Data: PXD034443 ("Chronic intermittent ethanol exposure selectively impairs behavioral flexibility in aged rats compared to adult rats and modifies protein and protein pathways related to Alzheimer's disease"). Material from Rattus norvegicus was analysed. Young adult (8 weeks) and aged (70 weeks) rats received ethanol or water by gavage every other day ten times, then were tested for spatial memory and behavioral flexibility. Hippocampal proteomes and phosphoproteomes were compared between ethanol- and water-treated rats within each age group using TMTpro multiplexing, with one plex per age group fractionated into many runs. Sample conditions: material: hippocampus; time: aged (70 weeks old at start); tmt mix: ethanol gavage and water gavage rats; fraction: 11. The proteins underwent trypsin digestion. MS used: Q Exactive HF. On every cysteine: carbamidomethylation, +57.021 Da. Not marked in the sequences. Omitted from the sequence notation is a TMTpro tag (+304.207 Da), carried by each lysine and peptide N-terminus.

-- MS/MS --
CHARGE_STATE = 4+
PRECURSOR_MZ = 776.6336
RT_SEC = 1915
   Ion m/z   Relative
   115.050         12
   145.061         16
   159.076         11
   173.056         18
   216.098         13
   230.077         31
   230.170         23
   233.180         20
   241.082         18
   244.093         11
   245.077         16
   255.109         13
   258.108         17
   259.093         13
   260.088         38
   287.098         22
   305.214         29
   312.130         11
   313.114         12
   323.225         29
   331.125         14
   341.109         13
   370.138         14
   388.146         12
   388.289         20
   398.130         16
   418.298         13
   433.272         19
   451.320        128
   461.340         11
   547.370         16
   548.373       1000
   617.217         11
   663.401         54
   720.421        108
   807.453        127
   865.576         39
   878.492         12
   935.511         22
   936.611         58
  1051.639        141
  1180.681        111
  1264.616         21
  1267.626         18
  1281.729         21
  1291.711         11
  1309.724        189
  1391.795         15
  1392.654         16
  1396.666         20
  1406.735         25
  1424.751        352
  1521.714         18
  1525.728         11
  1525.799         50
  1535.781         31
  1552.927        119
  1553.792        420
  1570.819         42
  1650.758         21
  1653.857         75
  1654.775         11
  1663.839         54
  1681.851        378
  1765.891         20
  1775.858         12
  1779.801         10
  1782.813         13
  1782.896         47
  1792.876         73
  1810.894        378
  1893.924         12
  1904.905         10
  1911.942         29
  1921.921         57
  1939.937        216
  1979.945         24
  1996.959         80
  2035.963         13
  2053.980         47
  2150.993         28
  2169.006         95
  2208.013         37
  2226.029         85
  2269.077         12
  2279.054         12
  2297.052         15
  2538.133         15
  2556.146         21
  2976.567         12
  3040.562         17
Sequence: QKAN[Deamidated]EEDEQEEGGDGASGDPK (confidence 99%)
PTMs: deamidation on N4 | Elemental formula: C109[13C]21H206N28[15N]6O52 | Precursor error: +0.2 ppm | Matched intensity: 88% | Backbone bonds with an ion: 20 of 20 | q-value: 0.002 | Taxon: Rattus norvegicus
Peak assignments:
mz,ion
451.320,y1 +K
548.373,y2 +P
663.401,y3 +D
720.421,y4 +G
807.453,y5 +S
878.492,y6 +A
935.511,y7 +G
433.272,b1 +Q
865.576,b2 +K
936.611,b3 +A
1051.639,b4 +N[Deamidated]
1180.681,b5 +E
1309.724,b6 +E
1424.751,b7 +D
1553.792,b8 +E
1681.851,b9 +Q
1810.894,b10 +E
1939.937,b11 +E
1996.959,b12 +G
2053.980,b13 +G
2169.006,b14 +D
2226.029,b15 +G
2297.052,b16 +A
2556.146,b19 +SGD
1291.711,b6-H2O
1406.735,b7-H2O
1535.781,b8-H2O
1663.839,b9-H2O
1792.876,b10-H2O
1921.921,b11-H2O
1979.945,b12-NH3
2035.963,b13-H2O
2150.993,b14-H2O
2208.013,b15-H2O
2279.054,b16-H2O
2538.133,b19-H2O
1281.729,a6
1525.799,a8
1653.857,a9
1782.896,a10
1911.942,a11
2269.077,a16
115.050,internal-GG
145.061,internal-SG
159.076,internal-AS
173.056,internal-GD
216.098,internal-GAS
230.077,internal-GGD
241.082,internal-EE-H2O
244.093,internal-EGG
245.077,internal-N[Deamidated]E
258.108,internal-EQ
259.093,internal-EE
260.088,internal-SGD
287.098,internal-GGDG
331.125,internal-DGAS
305.214,cleaved tag